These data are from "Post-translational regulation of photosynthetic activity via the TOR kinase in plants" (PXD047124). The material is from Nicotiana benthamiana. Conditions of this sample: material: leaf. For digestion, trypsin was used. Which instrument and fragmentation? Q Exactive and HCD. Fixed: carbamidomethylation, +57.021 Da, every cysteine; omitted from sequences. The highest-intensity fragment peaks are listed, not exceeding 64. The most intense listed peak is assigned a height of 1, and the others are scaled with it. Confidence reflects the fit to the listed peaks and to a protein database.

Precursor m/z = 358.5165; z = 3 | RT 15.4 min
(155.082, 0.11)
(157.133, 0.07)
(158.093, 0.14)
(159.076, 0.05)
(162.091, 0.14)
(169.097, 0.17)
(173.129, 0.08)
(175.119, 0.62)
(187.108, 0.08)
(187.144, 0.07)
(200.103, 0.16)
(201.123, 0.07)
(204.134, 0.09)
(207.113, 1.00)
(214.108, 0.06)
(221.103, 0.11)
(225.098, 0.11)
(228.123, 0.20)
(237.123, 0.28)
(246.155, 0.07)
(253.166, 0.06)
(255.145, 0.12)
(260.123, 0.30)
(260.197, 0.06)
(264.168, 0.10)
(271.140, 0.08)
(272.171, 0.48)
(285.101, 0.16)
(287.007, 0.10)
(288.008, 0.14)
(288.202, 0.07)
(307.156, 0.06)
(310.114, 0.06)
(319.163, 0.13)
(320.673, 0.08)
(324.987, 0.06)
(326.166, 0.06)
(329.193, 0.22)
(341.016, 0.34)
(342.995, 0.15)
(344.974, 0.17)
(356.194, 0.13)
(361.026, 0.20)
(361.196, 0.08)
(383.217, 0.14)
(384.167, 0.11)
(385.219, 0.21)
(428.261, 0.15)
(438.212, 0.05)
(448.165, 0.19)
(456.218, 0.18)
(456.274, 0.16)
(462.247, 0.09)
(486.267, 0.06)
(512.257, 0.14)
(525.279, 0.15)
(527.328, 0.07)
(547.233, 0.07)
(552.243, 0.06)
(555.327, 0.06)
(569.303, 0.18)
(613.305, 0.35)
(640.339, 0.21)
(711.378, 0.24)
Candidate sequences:
1) SFGAAAIHGDK, 99%
Precursor mass error: -2.3 ppm; Share of listed intensity explained: 25%; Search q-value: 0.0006; Precursor neutral mass: 1072.528 Da; Residues the ladder does not order: S1-A4, G9-K11
Fragment assignments: {"y3": 319.163, "y4": 456.218, "y5": 569.303, "y6": 640.339, "y6^2": 320.673, "y7": 711.378, "y7^2": 356.194, "y4-18": 438.212, "a2": 207.113, "int. GAA": 200.103, "int. GAAA": 271.140, "int. HGD": 310.114}